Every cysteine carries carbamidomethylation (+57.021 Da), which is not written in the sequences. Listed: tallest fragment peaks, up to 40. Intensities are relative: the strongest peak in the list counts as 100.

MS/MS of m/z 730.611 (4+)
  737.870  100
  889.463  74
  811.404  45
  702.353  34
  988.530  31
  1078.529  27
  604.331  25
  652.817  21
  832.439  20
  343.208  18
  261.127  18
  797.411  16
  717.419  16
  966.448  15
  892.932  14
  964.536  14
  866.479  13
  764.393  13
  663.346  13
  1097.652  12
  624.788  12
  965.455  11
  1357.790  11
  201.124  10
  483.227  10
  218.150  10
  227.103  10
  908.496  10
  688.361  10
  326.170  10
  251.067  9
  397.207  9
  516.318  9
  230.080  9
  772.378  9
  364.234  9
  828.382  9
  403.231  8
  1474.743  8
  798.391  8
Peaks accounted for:
218.150	y2 +AK
604.331	y6
717.419	y7 +I
832.439	y8 +D
889.463	y9 +G
988.530	y10 +V
364.234	b3 +ILH
828.382	b7
965.455	b8 +H
483.227	b8++
1078.529	b9 +L
652.817	b11++ +PE
702.353	b12++ +V
1474.743	b13 +A
737.870	b13++
811.404	b14++ +F
892.932	b15++ +Y
966.448	b16++ +M(+15.99)
201.124	y2-NH3
227.103	int(PE)
326.170	int(PEV)
397.207	int(PEVA)
Plausible peptides:
1. ILHGEYDHLPEVAFYM(+15.99)VGDISEAVAK | very high
PTMs: oxidation on M16; Chemical formula: C133H199N31O41S; Calculated mass: 2918.4160 Da; Explained intensity: 71%; Bond coverage: 15 of 25; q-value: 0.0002; Observed mass: 2918.415 Da; Order not shown by the fragments: I1-H3, G4-D7, P10-E11, S21-V24, A25-K26

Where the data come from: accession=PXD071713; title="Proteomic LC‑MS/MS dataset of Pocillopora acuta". Sampled organism(s): Pocillopora acuta. Sample details: material: whole larvae (pool of 10); time: planula larva. Digest: trypsin. Mass spectrometer Q Exactive HF, fragmentation HCD.